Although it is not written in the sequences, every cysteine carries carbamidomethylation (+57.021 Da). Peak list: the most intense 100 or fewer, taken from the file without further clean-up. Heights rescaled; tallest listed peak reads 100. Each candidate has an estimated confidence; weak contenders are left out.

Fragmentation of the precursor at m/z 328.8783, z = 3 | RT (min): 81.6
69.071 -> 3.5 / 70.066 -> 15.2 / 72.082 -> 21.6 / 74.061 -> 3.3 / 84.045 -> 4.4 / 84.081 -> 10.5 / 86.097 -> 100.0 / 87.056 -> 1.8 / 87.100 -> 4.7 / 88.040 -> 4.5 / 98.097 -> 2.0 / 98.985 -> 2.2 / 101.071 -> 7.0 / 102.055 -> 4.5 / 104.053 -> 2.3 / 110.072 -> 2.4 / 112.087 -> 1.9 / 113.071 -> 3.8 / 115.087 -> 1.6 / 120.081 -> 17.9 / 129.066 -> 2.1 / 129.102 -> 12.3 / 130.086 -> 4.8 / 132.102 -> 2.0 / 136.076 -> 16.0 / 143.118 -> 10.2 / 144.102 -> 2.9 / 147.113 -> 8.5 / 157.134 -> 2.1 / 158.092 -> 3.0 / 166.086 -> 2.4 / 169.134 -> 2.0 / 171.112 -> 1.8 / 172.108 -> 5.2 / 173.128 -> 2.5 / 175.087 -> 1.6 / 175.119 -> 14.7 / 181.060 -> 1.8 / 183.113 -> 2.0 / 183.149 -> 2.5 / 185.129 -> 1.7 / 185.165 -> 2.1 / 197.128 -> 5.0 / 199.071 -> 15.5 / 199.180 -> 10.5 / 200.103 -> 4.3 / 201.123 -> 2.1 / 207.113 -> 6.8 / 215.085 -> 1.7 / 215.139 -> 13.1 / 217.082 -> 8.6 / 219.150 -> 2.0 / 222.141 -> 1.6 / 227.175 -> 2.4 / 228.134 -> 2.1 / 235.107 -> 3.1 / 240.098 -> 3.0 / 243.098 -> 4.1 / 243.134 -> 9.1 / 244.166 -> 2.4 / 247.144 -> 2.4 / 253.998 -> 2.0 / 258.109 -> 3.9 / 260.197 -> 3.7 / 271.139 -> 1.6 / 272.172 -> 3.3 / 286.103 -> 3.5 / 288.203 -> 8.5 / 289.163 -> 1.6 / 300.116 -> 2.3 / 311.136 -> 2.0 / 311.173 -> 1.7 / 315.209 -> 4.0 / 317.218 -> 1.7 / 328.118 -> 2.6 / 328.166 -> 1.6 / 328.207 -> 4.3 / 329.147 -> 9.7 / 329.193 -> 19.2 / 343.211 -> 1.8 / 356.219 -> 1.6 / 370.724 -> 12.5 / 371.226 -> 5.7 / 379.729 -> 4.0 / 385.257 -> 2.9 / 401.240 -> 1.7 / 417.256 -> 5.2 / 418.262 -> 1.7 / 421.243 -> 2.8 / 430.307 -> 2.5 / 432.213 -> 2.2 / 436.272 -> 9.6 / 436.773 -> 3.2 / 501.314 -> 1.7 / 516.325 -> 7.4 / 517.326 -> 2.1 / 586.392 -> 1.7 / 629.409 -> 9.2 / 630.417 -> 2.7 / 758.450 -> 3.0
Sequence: ILELVNRK 0.99
Modified residues: none
Molecular formula: C44H81N13O12
Calculated mass: 983.6128 Da
Error: +0.3 ppm
Backbone bonds with an ion: 6 of 7
Measured neutral mass: 983.613 Da
Order not fixed by the main ion series: N6-R7
Ions assigned: imm(L/I) (86.10), imm(V) (72.08), y6-H2O^2+ (370.72), y1-H2O (129.10), a2 (199.18), imm(K-NH3) (84.08), y7^2+ (436.27), y5 (629.41), y1 (147.11), y4 (516.33), y6-H2O^2+ isotope (371.23), y3 (417.26), y1-NH3 (130.09), imm(L/I) isotope (87.10), imm(E) (102.06), imm(E-H2O) (84.05), y6^2+ (379.73), y5^2+ (315.21), y1^2+ (74.06), y7^2+ isotope (436.77), y6 (758.45), y5 isotope (630.42), b2 (227.18), y4 isotope (517.33), imm(R-NH3) (112.09), imm(N) (87.06), y3 isotope (418.26), b3 (356.22)

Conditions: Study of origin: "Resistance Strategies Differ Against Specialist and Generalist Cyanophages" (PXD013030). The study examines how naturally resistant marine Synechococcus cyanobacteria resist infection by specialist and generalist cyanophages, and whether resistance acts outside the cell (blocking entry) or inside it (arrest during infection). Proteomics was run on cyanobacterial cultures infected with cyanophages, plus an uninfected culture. The proteins underwent trypsin digestion. Data were collected with HCD fragmentation on Q Exactive.